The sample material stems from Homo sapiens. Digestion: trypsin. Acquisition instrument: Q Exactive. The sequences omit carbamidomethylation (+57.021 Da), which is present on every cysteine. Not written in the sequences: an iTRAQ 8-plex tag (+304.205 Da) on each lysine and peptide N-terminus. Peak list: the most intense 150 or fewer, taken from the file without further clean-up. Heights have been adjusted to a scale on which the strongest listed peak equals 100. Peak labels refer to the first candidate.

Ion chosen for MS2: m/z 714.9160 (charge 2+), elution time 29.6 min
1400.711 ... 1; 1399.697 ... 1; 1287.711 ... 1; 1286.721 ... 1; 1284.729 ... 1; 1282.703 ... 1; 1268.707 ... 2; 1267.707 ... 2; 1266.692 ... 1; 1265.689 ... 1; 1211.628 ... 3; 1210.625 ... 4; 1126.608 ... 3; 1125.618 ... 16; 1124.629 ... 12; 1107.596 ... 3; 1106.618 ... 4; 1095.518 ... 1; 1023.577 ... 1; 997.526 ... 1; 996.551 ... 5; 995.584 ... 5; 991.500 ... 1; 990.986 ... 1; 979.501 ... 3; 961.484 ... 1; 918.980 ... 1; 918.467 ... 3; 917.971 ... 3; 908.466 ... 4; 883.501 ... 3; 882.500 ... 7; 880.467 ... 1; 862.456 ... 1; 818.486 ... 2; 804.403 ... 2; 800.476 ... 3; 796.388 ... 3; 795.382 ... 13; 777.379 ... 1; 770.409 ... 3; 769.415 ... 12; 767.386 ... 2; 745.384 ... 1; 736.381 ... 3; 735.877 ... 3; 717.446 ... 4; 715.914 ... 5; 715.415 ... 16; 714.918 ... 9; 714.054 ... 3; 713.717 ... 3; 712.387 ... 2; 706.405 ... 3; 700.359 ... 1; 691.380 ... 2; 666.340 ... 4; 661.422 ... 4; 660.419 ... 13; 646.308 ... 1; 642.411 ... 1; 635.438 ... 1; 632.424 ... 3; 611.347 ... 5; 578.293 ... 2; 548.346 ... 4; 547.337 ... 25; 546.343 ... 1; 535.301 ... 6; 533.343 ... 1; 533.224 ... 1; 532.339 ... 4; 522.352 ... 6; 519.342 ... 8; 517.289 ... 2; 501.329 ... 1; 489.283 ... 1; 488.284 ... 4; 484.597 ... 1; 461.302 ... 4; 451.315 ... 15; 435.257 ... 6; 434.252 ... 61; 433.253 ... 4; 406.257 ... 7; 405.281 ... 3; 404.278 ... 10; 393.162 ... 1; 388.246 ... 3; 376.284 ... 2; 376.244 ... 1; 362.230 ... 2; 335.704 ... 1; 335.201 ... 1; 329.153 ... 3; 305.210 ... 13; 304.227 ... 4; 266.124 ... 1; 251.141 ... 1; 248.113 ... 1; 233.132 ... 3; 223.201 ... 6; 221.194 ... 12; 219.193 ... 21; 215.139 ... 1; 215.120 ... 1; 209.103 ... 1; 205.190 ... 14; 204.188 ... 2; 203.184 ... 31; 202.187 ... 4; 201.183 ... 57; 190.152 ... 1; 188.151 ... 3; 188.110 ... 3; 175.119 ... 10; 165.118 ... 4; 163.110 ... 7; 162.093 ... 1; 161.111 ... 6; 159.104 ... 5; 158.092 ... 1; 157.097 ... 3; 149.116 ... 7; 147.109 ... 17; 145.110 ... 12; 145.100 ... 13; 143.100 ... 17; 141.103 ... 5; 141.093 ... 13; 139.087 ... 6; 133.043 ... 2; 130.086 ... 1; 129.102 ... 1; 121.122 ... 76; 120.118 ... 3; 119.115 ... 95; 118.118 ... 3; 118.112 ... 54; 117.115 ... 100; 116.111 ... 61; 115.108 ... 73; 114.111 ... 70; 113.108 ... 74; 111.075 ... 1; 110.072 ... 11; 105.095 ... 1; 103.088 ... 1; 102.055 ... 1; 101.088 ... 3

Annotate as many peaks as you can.
* 117.115 = reporter
* 119.115 = reporter
* 121.122 = reporter
* 113.108 = reporter
* 115.108 = reporter
* 114.111 = reporter
* 116.111 = reporter
* 434.252 = b1+
* 118.112 = reporter
* 547.337 = b2+
* 451.315 = y1+
* 305.210 = whole tag
* 660.419 = b3+
* 769.415 = y4+
* 714.918 = parent++
* 519.342 = a2+
* 882.500 = y5+
* 406.257 = a1+
* 435.257 = b1+ isotope
* 611.347 = y2+
* 995.584 = y6+
* 717.446 = b4+
* 548.346 = b2+ isotope
* 661.422 = b3+ isotope
* 632.424 = a3+
* 118.118 = reporter
* 706.405 = parent-NH3++
* 800.476 = b5-H2O+
* 883.501 = y5+ isotope
* 120.118 = reporter
* 818.486 = b5+
* 133.043 = imm. C(cam)
* 712.387 = y3+
* 102.055 = imm. E
* 642.411 = b3-H2O+

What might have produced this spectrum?
EILGTCK (prob. 98%)

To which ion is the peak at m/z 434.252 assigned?
m/z: 434.252 | Ion: b1+ | Description: the first residue (E), charge 1+

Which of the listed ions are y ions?
y1, y2, y3, y4, y5 and y6.

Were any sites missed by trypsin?
None were missed.